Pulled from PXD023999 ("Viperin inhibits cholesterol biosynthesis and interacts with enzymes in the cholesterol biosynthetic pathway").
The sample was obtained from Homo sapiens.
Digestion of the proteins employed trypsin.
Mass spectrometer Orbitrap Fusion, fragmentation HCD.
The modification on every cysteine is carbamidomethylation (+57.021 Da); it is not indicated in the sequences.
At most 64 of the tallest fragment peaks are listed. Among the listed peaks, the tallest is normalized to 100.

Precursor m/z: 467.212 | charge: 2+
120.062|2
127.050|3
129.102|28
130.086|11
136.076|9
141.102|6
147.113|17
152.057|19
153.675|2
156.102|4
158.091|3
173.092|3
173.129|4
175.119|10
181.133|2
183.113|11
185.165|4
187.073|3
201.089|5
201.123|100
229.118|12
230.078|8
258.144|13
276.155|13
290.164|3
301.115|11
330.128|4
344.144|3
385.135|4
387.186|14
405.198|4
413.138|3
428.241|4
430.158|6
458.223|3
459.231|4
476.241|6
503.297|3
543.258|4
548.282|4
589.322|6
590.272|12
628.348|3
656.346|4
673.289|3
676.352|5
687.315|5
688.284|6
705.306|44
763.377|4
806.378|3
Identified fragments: y1+ 147.113, y2+ 276.155, y3+ 405.198, y4+ 476.241, y5+ 590.272, y6+ 705.306, b2+ 229.118, b3+ 344.144, y1-H2O+ 129.102, y1-NH3+ 130.086, y2-H2O+ 258.144, y3-H2O+ 387.186, y4-H2O+ 458.223, y6-NH3+ 688.284, a2+ 201.123, internal-AE-CO 173.092, internal-AE 201.089, internal-DN 230.078, internal-DNA 301.115, internal-AEE 330.128, internal-DNAE 430.158
Assignment: DLDNAEEK
Est. probability: 0.99
Runners-up: nothing close
Mods: none | Molecular formula: C37H60N10O18 | Intensity explained: 69% | Cleavages seen: 6 of 7 | Protein match: Rab GTPase-activating protein 1 (RABGAP1, Q9Y3P9)